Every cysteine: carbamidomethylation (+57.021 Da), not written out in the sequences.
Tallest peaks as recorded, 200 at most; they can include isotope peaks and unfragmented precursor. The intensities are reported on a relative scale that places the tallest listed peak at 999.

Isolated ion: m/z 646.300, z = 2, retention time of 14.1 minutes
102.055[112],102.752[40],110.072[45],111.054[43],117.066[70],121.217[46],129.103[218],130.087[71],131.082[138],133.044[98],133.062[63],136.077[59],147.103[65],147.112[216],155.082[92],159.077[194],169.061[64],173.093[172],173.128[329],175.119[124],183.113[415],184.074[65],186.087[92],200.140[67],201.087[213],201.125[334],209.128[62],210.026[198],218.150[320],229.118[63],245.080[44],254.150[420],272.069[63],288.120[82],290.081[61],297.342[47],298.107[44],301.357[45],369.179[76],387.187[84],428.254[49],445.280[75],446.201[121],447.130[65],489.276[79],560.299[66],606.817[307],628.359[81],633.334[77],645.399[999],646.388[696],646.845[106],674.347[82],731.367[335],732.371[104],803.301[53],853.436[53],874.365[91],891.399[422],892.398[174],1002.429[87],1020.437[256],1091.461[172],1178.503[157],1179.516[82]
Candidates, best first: {"LSAECGNDNIAK": "almost certain, 99%"}
Modified residues: only the fixed ones
Formula: C51H86N16O21S
Share of listed intensity explained: 60%
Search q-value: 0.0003
Measured neutral mass: 1290.585 Da
Interpreted peaks:
102.055,imm. E
129.103,y(1)-H2O
130.087,y(1)-NH3
131.082,int SA-CO
133.044,imm. C(cam)
147.112,y(1)
159.077,int SA
173.093,int AE-CO
173.128,a(2)
183.113,b(2)-H2O
200.140,y(2)-H2O
201.087,int AE
201.125,b(2)
218.150,y(2)
254.150,b(3)-H2O
272.069,int EC-H2O
288.120,int SAE
290.081,int EC
428.254,y(4)-NH3
445.280,y(4)
446.201,y(8)^2
447.130,int CGND
560.299,y(5)
674.347,y(6)
731.367,y(7)
732.371,y(7) iso1
874.365,y(8)-NH3
891.399,y(8)
892.398,y(8) iso1
1002.429,y(9)-H2O
1020.437,y(9)
1091.461,y(10)
1178.503,y(11)
1179.516,y(11) iso1

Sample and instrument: Proteolytic enzyme: trypsin. Which instrument and fragmentation? Q Exactive HF and HCD.